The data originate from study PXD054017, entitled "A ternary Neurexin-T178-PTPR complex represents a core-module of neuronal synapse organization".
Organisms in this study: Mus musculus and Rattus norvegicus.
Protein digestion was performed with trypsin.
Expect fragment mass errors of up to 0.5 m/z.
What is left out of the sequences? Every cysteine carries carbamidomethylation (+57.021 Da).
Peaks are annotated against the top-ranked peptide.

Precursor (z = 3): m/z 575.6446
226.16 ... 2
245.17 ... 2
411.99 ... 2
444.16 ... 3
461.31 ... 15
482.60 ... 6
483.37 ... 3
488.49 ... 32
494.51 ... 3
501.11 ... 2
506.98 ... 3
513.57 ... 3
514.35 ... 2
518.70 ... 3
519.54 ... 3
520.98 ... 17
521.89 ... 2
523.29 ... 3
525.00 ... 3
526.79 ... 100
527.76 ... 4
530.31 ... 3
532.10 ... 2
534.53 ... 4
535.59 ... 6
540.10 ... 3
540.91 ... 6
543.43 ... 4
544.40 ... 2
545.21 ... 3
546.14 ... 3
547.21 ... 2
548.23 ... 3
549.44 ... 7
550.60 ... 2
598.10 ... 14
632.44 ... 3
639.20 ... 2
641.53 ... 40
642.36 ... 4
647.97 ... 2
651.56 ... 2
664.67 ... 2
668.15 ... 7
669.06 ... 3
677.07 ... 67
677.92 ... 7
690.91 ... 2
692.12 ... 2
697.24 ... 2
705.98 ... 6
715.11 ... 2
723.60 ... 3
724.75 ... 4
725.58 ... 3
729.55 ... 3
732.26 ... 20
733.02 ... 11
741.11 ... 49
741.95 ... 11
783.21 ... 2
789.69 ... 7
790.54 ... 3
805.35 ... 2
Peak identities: {"245.17": "b2", "444.16": "b4", "461.31": "y8++", "520.98": "y15-H2O+++ or y15-NH3+++", "526.79": "y15+++", "598.10": "y11++", "641.53": "y12++", "677.07": "y13++", "732.26": "y14-H2O++ or y14-NH3++", "741.11": "y14++"}
Best hit: FPQASASDVVVVHGRR (near certain)
Modifications: none | Formula: C75H121N25O22 | Theoretical neutral mass: 1723.9118 Da | Backbone bonds with an ion: 6 of 15 | Observed mass: 1723.912 Da | Residues the ladder does not order: A6-D8, V9-R16